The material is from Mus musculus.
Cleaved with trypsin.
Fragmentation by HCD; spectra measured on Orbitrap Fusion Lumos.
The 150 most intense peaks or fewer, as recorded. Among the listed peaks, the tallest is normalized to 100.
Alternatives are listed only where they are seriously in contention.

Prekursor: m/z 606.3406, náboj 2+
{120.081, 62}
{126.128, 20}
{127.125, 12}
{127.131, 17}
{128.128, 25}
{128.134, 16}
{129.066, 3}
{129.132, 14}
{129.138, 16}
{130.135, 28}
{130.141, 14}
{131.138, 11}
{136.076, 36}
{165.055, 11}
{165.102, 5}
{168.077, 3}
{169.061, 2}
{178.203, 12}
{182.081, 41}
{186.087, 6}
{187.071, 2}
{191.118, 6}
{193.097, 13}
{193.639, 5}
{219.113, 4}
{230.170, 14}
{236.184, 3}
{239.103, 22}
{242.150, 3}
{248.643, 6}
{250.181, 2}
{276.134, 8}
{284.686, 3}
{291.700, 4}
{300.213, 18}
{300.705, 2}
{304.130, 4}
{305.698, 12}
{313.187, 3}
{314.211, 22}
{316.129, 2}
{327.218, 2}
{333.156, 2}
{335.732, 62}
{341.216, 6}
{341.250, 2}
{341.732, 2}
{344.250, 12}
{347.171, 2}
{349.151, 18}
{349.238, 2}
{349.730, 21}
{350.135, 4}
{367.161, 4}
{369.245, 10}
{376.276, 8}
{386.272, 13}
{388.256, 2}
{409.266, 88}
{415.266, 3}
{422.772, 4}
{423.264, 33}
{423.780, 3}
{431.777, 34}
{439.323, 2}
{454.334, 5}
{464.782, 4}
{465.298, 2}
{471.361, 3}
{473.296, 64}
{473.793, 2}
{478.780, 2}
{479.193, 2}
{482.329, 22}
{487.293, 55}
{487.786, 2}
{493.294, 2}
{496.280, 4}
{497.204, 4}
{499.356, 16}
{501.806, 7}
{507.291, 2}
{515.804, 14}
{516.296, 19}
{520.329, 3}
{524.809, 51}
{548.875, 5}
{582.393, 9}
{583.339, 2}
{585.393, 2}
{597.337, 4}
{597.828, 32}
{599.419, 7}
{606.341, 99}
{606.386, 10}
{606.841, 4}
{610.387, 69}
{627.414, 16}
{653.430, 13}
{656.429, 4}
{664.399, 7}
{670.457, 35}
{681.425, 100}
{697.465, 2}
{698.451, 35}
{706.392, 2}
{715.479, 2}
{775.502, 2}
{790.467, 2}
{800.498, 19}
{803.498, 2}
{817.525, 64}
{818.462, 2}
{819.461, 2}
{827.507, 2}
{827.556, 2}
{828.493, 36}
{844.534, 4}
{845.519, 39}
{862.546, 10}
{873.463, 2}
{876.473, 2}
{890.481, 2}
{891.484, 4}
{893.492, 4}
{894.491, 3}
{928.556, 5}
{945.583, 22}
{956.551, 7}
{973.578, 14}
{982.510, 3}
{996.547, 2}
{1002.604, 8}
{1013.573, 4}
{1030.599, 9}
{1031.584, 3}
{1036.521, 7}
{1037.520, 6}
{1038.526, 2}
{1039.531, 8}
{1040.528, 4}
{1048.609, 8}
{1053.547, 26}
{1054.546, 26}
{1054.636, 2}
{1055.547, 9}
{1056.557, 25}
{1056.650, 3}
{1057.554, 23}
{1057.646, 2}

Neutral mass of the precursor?
Using (m/z − 1.00728) × 2, the mass is 1210.667 Da.

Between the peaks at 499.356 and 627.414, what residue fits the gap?
The distance between the peaks is 128.058, which fits the residue mass of glutamine (Q), 128.059.

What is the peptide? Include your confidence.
{"[TMT6plex]-RLQAFQGY": "99%"}

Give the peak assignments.
120.081 -> imm(F); 126.128 -> reporter ion; 127.125 -> reporter ion; 127.131 -> reporter ion; 128.128 -> reporter ion; 128.134 -> reporter ion; 129.132 -> reporter ion; 129.138 -> reporter ion; 130.135 -> reporter ion; 130.141 -> reporter ion; 131.138 -> reporter ion; 136.076 -> imm(Y); 182.081 -> y1+; 186.087 -> internal QG; 191.118 -> internal AF-CO; 219.113 -> internal AF; 230.170 -> tag ion; 239.103 -> y2+; 242.150 -> internal LQ; 276.134 -> internal FQ; 313.187 -> internal LQA; 333.156 -> internal FQG; 341.216 -> b4-NH3++; 347.171 -> internal QAF; 349.151 -> y3-H2O+; 349.730 -> b4++; 350.135 -> y3-NH3+; 367.161 -> y3+; 386.272 -> b1+; 423.264 -> b5++; 471.361 -> a2+; 478.780 -> b6-NH3++; 482.329 -> b2-NH3+; 487.293 -> b6++; 497.204 -> y4-NH3+; 499.356 -> b2+; 507.291 -> b7-NH3++; 515.804 -> b7++; 597.337 -> precursor-H2O++; 597.828 -> precursor-NH3++; 599.419 -> a3+; 606.341 -> precursor++; 606.841 -> precursor++ isotope; 610.387 -> b3-NH3+; 627.414 -> b3+; 670.457 -> a4+; 681.425 -> b4-NH3+; 698.451 -> b4+; 817.525 -> a5+; 827.507 -> b5-H2O+; 828.493 -> b5-NH3+; 845.519 -> b5+; 945.583 -> a6+; 956.551 -> b6-NH3+; 973.578 -> b6+; 1002.604 -> a7+; 1013.573 -> b7-NH3+; 1030.599 -> b7+

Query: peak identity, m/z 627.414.
mz=627.414; ion=b3+; description=the first 3 residues (RLQ), charge 1+

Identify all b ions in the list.
b1, b2, b3, b4, b5, b6 and b7.